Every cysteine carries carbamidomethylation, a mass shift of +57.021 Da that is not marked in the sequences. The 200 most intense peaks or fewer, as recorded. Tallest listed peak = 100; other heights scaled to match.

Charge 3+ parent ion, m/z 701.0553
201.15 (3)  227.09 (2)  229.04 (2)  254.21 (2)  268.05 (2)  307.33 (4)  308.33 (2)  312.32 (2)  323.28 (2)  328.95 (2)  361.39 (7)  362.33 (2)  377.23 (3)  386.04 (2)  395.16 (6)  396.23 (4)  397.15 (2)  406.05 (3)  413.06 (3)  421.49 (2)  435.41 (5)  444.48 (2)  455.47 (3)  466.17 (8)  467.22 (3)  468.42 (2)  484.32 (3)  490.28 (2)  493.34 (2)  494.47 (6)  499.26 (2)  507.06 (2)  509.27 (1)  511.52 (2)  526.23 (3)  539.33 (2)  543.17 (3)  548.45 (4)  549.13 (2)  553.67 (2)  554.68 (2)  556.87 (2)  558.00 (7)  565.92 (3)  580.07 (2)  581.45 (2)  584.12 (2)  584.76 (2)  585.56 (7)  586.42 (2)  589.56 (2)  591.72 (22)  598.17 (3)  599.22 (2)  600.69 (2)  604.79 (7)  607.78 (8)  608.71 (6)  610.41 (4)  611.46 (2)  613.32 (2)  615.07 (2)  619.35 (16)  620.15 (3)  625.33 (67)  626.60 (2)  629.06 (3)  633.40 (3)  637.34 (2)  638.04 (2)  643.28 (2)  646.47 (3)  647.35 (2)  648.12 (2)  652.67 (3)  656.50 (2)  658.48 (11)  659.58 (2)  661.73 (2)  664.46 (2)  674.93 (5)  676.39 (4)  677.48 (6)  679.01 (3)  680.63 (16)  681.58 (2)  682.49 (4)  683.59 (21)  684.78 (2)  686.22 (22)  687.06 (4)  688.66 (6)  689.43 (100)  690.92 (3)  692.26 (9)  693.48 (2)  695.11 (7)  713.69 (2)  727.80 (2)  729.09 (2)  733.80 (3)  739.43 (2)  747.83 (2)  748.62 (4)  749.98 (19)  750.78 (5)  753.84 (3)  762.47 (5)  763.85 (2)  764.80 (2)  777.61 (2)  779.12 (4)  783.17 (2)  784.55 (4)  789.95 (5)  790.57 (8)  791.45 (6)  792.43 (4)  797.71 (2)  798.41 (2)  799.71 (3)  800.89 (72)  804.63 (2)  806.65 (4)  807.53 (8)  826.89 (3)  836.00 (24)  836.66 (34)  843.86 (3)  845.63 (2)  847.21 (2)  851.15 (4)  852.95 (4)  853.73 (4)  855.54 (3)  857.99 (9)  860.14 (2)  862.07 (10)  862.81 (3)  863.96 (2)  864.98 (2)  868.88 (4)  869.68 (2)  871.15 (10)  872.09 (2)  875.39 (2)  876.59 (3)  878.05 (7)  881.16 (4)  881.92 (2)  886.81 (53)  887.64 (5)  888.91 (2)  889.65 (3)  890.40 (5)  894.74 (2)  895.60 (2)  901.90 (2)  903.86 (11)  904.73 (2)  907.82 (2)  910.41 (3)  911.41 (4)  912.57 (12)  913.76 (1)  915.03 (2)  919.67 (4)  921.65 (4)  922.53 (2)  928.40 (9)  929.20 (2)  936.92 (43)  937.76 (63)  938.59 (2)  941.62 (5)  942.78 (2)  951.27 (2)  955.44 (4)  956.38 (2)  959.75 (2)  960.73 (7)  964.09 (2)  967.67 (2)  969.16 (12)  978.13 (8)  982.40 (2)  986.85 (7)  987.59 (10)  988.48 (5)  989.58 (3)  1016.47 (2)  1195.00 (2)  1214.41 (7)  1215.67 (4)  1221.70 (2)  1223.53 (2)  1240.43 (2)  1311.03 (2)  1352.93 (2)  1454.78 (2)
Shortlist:
* EVTTATKRPEVVNSVETLK (confidence 0.99)
Calculated monoisotopic mass: 2100.1426 Da
Explained intensity: 36%
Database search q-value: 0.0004
From protein: Aldehyde-alcohol dehydrogenase (adhE, A0A136WFY6)
Protein positions: 8-26
Fragment annotation:
201.15,a2
361.39,y3
362.33,y3 isotope
591.72,y16+++
619.35,y17-H2O+++ or y17-NH3+++
625.33,y17+++
658.48,y6-H2O or y18+++
676.39,y6
686.22,y12++
749.98,y13++
790.57,y7
800.89,y14++
836.00,y15++
862.07,b16-H2O++
871.15,b16++
886.81,y16++
912.57,b17-H2O++
928.40,y17-H2O++ or y17-NH3++
936.92,y17++
969.16,b18-H2O++
978.13,b18++

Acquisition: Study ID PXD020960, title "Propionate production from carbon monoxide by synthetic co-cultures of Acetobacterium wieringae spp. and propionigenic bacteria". Species listed for the study: Acetobacterium wieringae and Anaerotignum neopropionicum DSM 3847. Protein cleavage by trypsin. The fragmentation method was CID, and the measurements were made on LTQ Orbitrap. Low-resolution MS/MS; allow 0.5 m/z on fragment masses.